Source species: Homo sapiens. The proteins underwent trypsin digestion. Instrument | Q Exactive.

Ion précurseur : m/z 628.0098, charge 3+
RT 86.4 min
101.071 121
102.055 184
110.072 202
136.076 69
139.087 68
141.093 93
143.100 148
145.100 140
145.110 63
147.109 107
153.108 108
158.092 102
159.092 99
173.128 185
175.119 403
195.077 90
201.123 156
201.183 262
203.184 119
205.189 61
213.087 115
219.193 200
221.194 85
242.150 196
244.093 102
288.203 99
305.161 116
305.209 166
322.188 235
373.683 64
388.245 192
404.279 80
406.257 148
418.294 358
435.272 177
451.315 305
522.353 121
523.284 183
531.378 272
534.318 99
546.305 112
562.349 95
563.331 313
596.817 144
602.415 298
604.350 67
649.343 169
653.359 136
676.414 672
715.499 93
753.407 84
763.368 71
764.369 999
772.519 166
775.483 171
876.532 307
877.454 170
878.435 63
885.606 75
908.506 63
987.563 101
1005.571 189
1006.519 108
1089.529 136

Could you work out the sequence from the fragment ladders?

The precursor at m/z 628.0098 with charge 3+ has a neutral mass of 1881.008 Da.

y ions read from the C-terminal end; the starting point is water plus a proton (19.018):
y1 175.119: +156.101 = R
y2 322.188: +147.069 = F
y3 435.272: +113.084 = L/I
y4 563.331: +128.059 = Q
y5 676.414: +113.083 = L/I
y6 775.483: +99.069 = V
y7 876.532: +101.049 = T
y8 1005.571: +129.039 = E
What remains between the final y ion and the whole peptide (MH+)? 876.44 = an unresolved gap

b-ion ladder, read starting at the N-terminus, from a single proton (1.007):
b1 406.257: +405.250 = T with the terminal +304.21
b2 534.318: +128.061 = Q
b3 649.343: +115.025 = D
b4 764.369: +115.026 = D
b5 877.454: +113.085 = L/I

The match is [iTRAQ8plex]-TQDDIETVLQLFR (calculated mass 1881.015 Da). Telling L from I takes more than these masses.

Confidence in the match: 99%
Peak annotations: y1 = 175.12 | y2 = 322.19 | y3 = 435.27 | y4 = 563.33 | y5 = 676.41 | y6 = 775.48 | y6++ = 388.25 | y7 = 876.53 | y8 = 1005.57 | b1 = 406.26 | b2 = 534.32 | b3 = 649.34 | b4 = 764.37 | b5 = 877.45 | y1-NH3 = 158.09 | y2-NH3 = 305.16 | y4-NH3 = 546.31 | y8-H2O = 987.56 | b7-H2O = 1089.53 | TV-CO internal = 173.13 | TV internal = 201.12 | LQ internal = 242.15 | QD internal = 244.09 | immonium Q = 101.07 | immonium E = 102.06